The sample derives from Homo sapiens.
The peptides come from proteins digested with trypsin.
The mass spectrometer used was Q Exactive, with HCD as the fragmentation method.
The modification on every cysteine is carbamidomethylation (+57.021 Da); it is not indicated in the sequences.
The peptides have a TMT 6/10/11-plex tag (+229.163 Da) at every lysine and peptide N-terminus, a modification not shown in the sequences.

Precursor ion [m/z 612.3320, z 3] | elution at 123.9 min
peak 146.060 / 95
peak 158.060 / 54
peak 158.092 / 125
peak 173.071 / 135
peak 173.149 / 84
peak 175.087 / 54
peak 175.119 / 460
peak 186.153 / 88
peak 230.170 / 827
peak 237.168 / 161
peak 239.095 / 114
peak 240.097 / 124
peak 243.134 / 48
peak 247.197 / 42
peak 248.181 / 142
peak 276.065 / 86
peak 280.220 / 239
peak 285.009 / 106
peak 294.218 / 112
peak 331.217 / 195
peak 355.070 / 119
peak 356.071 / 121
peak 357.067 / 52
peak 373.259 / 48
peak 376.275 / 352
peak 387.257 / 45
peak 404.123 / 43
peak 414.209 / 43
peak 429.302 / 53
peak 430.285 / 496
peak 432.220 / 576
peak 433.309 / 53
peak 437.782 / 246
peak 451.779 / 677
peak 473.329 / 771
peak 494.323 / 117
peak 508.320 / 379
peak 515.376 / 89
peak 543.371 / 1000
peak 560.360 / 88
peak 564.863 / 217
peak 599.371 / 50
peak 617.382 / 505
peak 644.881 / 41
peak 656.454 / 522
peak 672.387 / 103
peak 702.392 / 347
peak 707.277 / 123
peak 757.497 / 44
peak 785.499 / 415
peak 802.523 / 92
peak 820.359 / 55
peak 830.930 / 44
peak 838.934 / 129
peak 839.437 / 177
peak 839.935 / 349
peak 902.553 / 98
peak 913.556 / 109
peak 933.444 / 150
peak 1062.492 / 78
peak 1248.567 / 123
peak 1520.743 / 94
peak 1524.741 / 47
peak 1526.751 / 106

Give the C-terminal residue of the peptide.
Arginine (R).

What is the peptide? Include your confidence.
KWELICDQER (0.99)

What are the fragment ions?
158.092 -> y1-NH3+; 175.119 -> y1+; 230.170 -> tag ion; 294.218 -> b1++; 387.257 -> b2++; 404.123 -> internal-CDQ; 414.209 -> y3-H2O+; 432.220 -> y3+; 451.779 -> b3++; 508.320 -> b4++; 564.863 -> b5++; 644.881 -> b6++; 702.392 -> b7++; 707.277 -> y5+; 820.359 -> y6+; 902.553 -> b3+; 933.444 -> y7+; 1062.492 -> y8+; 1248.567 -> y9+

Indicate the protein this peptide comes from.
Formin-like protein 1 (FMNL1, O95466), residues 64 to 73; the same sequence is also encoded elsewhere (other genes: 1).